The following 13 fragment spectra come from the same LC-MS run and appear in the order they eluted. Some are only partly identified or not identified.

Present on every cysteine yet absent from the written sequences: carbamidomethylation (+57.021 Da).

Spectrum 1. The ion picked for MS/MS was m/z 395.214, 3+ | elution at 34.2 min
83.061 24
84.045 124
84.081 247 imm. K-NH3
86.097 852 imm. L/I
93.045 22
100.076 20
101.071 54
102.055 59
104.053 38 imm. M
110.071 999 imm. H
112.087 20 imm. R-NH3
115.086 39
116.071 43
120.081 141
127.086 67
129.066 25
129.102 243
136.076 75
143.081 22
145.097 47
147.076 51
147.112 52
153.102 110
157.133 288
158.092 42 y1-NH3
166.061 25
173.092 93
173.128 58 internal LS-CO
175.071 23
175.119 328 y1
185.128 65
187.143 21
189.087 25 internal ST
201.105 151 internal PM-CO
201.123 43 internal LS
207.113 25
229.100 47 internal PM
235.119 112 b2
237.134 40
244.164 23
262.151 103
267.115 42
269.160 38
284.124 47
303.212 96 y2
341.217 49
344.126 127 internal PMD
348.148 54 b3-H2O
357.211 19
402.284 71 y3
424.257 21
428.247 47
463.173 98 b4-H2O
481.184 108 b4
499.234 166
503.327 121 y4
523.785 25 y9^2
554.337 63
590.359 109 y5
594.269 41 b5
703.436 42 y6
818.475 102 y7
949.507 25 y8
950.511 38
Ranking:
1. HPMDLSTVKR 99%
Molecular formula: C50H86N16O15S; Calculated mass: 1182.6179 Da; Neutral mass: 1182.620 Da; Residues whose order the peaks leave open: none

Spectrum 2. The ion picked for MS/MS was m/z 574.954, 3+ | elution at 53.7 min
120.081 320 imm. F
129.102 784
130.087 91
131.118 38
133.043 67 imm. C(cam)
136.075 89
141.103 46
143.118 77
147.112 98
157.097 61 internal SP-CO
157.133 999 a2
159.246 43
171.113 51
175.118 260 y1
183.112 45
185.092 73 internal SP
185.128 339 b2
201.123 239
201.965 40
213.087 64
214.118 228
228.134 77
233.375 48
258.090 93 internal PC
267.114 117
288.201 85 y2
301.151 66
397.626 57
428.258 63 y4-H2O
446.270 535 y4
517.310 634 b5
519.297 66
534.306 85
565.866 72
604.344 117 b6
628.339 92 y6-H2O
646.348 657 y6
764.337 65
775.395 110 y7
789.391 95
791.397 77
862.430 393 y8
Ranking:
1. AIFKGSPCSEEAGTLR 99%
Molecular formula: C73H119N21O25S; Calculated mass: 1721.8407 Da; Neutral mass: 1721.840 Da; Residues whose order the peaks leave open: A1-I2, F3-G5, P7-C8, E11-A12, G13-T14

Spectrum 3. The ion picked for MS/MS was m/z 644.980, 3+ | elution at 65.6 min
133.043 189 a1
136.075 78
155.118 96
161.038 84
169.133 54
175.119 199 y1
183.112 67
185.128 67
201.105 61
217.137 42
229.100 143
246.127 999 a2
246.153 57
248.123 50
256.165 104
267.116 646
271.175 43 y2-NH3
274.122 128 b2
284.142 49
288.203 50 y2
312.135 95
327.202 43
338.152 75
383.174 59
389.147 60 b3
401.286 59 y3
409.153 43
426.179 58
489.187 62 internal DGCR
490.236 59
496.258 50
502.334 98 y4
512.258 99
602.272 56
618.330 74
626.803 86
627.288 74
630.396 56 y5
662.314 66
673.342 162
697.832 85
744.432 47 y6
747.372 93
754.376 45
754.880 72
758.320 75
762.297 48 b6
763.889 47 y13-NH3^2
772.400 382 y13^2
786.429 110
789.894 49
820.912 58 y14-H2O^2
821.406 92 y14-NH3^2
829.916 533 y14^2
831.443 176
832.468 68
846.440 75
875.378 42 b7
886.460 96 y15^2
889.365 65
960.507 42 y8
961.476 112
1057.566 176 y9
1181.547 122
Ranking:
1. CLDGCRLPESNQTLLR as its M+1 isotope 90%
Molecular formula: C78H134N26O27S2; Calculated mass: 1930.9353 Da; Neutral mass: 1931.918 Da (M+1 peak); Residues whose order the peaks leave open: G4-R6, E9-S10

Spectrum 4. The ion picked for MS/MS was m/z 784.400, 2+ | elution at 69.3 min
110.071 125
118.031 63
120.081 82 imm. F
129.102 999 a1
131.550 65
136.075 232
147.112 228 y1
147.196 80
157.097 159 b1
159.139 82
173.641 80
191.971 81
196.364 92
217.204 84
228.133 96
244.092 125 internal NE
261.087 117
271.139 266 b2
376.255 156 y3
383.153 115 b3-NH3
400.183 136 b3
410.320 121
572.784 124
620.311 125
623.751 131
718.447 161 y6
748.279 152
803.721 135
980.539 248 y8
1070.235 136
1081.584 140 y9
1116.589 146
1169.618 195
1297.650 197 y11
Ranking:
1. [Carbamyl]-LNESTFDTQITKK 99%
Molecular formula: C67H110N18O25; Calculated mass: 1566.7890 Da; Neutral mass: 1566.785 Da; Residues whose order the peaks leave open: F6-D7, T8-I10, T11-K12

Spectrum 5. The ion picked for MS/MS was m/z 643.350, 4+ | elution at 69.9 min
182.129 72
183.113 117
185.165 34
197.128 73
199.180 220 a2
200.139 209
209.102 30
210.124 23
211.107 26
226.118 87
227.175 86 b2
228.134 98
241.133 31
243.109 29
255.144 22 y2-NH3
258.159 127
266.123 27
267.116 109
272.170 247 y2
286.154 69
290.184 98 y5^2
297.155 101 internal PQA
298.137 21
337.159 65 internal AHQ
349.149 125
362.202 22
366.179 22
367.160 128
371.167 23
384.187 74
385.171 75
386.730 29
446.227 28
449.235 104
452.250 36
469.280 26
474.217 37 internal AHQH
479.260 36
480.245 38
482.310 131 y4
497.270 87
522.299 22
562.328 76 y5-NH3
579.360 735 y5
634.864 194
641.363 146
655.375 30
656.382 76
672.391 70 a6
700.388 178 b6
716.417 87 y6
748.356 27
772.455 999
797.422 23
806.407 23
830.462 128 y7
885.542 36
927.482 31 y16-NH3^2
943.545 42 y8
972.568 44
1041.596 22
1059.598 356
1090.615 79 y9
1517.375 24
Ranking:
1. LLAHQHPQAIN[Deamidated]QQFLNHPPIPR 20%
2. LLAHQHPQAINQQ[Deamidated]FLNHPPIPR 20%
3. LLAHQHPQ[Deamidated]AINQQFLNHPPIPR 20%
4. LLAHQHPQAINQ[Deamidated]QFLNHPPIPR 20%
Neutral mass: 2569.371 Da

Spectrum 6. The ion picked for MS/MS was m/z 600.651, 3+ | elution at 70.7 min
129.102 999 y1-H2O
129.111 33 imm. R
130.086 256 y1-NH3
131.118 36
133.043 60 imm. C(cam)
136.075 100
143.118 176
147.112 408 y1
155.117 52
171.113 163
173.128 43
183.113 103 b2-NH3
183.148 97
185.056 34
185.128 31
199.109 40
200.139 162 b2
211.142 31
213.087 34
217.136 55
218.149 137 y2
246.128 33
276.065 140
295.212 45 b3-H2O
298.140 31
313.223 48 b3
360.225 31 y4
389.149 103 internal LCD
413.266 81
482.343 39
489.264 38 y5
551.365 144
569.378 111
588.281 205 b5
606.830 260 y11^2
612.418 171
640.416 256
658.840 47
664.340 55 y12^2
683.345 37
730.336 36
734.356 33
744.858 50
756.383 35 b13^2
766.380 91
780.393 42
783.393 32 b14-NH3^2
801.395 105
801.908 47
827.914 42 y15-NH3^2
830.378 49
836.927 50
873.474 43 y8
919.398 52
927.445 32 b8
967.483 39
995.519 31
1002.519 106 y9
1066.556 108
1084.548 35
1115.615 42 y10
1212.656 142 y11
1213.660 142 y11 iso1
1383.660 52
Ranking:
1. KALCDPLEEVREAAAK 99%
Molecular formula: C76H130N22O26S; Calculated mass: 1798.9247 Da; Neutral mass: 1798.931 Da; Residues whose order the peaks leave open: K1-A2, E9-R11

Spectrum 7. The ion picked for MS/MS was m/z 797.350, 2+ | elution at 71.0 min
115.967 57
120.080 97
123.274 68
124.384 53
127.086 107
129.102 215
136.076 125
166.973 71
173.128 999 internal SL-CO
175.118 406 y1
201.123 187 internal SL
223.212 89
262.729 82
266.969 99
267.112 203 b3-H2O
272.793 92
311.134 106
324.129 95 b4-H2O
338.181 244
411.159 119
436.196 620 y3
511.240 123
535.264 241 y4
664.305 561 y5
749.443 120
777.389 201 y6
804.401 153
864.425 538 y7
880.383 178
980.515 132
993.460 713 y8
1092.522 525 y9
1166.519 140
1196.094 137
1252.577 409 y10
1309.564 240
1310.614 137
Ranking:
1. [Carbamyl]-GPSGCVESLEVTCR 99%
Molecular formula: C62H104N20O25S2; Calculated mass: 1592.6923 Da; Neutral mass: 1592.685 Da; Residues whose order the peaks leave open: G1-G4, T12-C13

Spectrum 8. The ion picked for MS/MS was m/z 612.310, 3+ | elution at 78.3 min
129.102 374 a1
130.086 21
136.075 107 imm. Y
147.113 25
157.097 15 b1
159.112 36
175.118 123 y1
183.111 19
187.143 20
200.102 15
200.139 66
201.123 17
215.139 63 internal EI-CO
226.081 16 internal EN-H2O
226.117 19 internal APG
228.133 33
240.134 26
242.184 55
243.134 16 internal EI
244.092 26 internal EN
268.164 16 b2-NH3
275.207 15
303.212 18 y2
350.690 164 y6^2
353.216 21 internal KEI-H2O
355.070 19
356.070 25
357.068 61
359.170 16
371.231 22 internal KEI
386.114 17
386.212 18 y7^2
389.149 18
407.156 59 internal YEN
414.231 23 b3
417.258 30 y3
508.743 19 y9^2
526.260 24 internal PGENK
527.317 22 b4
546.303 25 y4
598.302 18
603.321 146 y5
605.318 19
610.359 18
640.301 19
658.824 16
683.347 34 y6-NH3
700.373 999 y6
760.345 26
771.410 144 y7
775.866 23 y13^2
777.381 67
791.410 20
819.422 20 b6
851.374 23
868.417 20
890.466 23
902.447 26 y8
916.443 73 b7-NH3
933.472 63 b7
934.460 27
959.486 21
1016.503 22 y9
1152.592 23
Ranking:
1. [Carbamyl]-LKEIYENMAPGENKR 99%
Molecular formula: C78H127N23O26S; Calculated mass: 1833.9043 Da; Neutral mass: 1833.908 Da; Residues whose order the peaks leave open: Y5-E6

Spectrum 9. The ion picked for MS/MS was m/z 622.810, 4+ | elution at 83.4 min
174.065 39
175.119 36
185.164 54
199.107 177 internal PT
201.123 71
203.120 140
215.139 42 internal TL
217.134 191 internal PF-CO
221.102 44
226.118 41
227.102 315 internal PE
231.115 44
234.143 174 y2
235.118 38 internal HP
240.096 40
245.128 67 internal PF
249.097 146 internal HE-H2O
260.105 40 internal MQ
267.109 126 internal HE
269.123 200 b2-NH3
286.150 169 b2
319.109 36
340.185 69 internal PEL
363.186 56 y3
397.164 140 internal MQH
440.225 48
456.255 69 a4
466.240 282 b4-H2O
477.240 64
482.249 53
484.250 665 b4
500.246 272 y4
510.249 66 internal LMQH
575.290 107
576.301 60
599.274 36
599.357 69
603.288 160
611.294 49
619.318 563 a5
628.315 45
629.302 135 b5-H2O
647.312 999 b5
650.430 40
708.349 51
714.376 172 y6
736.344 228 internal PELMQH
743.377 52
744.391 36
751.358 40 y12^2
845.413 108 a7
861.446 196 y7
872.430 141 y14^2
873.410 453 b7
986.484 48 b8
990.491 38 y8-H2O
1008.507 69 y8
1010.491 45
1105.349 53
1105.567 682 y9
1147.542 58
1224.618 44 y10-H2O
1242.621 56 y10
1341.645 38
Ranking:
1. ERPTYPELMQHPFFTLHESK as its M+1 isotope 90%
Molecular formula: C114H167N29O32S; Calculated mass: 2486.2053 Da; Neutral mass: 2487.211 Da (M+1 peak); Residues whose order the peaks leave open: E1-R2, P3-T4, M9-Q10, T15-L16, S19-K20

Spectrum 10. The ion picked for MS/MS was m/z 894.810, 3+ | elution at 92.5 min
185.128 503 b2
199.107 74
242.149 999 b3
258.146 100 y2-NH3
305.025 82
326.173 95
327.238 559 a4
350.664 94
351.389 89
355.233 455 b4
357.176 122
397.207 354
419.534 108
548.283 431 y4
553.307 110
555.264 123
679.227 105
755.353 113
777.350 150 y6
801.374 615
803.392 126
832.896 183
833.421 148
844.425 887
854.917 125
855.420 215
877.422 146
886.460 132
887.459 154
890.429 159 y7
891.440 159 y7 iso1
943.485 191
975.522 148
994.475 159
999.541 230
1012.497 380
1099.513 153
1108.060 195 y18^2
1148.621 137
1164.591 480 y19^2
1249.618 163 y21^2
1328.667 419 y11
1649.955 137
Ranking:
1. LAGIIN[Deamidated]FQRPKDPNNLLNDWSQK 40%
2. LAGIINFQ[Deamidated]RPKDPNNLLNDWSQK 40%
3. LAGIINFQRPKDPNNLLNDWSQK as its M+1 isotope 5%
Neutral mass: 2681.408 Da

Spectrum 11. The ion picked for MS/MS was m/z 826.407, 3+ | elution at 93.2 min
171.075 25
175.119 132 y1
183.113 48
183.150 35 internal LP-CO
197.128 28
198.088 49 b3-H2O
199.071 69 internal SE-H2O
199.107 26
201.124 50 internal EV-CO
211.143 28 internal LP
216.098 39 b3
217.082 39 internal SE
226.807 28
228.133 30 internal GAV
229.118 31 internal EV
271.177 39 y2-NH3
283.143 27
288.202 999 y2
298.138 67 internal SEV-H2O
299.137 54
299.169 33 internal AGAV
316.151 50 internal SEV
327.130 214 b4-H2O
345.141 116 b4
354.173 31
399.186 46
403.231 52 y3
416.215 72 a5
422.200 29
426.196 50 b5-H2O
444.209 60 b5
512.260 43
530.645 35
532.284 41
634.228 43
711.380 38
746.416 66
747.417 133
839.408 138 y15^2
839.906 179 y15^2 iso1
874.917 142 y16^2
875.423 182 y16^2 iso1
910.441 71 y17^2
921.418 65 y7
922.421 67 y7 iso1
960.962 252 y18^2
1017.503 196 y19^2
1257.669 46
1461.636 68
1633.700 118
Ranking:
1. AGSEVLTAAGAVFLPGDSCRDDLR 90%
Molecular formula: C104H169N31O37S; Calculated mass: 2476.2016 Da; Neutral mass: 2476.199 Da; Residues whose order the peaks leave open: A1-S3, G10-D17, S18-D21

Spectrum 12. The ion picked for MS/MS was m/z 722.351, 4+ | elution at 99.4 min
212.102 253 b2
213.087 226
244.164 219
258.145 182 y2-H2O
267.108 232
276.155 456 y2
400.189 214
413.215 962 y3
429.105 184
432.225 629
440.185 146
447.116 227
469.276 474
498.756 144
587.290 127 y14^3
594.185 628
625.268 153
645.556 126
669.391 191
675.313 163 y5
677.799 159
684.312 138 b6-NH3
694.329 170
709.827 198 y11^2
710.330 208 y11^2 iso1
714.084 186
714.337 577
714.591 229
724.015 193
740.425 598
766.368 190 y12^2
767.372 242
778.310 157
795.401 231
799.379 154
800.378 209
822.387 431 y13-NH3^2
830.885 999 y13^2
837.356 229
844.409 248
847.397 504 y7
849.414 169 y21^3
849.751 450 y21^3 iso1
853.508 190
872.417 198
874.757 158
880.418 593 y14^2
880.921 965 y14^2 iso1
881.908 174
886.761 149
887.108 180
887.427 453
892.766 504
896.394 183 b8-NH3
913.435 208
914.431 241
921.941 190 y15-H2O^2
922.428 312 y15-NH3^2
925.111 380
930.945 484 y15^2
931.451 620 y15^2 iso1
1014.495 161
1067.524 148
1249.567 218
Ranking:
1. NPEGRFPDLTVELNRWDTAFDHEK 90%
Molecular formula: C128H188N36O41; Calculated mass: 2885.3733 Da; Neutral mass: 2885.375 Da; Residues whose order the peaks leave open: N1-P2, G4-L9, N14-D17, T18-A19, F20-D21, E23-K24

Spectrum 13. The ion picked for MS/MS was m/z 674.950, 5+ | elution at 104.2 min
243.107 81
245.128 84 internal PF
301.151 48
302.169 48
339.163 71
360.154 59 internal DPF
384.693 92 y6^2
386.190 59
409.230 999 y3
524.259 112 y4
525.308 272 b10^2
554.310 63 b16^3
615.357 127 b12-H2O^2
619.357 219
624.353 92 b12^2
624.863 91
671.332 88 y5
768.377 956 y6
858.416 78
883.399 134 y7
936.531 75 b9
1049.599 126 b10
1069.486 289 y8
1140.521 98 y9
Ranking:
1. KPGRLPDTALPTLQN[Deamidated]GAAVTDLAWDPFDPHR 75%
2. KPGRLPDTALPTLQ[Deamidated]NGAAVTDLAWDPFDPHR 10%
3. KPGRLPDTALPTLQNGAAVTDLAWDPFDPHR as its M+1 isotope 5%
Neutral mass: 3369.714 Da

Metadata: Species sampled: Homo sapiens. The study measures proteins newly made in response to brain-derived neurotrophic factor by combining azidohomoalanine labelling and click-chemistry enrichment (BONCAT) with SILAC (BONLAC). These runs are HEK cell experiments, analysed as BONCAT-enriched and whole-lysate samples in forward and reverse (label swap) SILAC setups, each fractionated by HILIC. Sample conditions: material: cultured cells; fraction: HILIC fraction 12. Digest: trypsin. Peptide fragmentation: HCD.